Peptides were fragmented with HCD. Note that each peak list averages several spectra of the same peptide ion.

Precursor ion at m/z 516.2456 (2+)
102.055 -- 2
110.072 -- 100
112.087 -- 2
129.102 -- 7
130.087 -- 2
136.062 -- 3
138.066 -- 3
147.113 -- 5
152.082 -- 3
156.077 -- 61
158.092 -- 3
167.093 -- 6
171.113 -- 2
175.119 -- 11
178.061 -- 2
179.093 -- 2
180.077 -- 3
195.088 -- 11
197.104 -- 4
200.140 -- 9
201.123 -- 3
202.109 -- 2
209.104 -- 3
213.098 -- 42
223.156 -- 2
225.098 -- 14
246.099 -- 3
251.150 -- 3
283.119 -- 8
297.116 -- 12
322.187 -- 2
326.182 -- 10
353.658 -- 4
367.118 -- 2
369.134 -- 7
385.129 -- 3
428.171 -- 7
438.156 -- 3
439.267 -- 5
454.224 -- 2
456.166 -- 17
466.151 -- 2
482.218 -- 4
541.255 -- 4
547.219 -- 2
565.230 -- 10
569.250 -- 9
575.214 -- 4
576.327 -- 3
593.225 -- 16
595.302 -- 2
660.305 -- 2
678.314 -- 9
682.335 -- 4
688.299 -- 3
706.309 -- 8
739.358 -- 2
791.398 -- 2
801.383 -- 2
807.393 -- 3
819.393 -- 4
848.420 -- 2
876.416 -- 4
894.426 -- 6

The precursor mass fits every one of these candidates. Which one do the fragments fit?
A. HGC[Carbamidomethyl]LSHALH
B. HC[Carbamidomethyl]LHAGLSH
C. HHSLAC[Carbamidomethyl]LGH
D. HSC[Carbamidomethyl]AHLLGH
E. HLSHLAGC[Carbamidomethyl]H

The peptide is HSC[Carbamidomethyl]AHLLGH (D). Matched ions (b and y): 4 for A, 3 for B, 8 for C, 16 for D and 4 for E.

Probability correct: 99%
Ion assignments:
110.072 → imm H
138.066 → y1-H2O
156.077 → y1
171.113 → int. LG
195.088 → y2-H2O
197.104 → a2
209.104 → int. AH
213.098 → y2
223.156 → int. HL-CO
225.098 → b2
251.150 → int. HL
297.116 → b5++
322.187 → int. AHL
326.182 → y3
353.658 → b6++
367.118 → b3-H2O
369.134 → int. C[Carbamidomethyl]AH
385.129 → b3
428.171 → a4
438.156 → b4-H2O
439.267 → y4
456.166 → b4
482.218 → int. C[Carbamidomethyl]AHL
565.230 → a5
575.214 → b5-H2O
576.327 → y5
593.225 → b5
678.314 → a6
688.299 → b6-H2O
706.309 → b6
791.398 → a7
801.383 → b7-H2O
807.393 → y7
819.393 → b7
848.420 → a8
876.416 → b8
894.426 → y8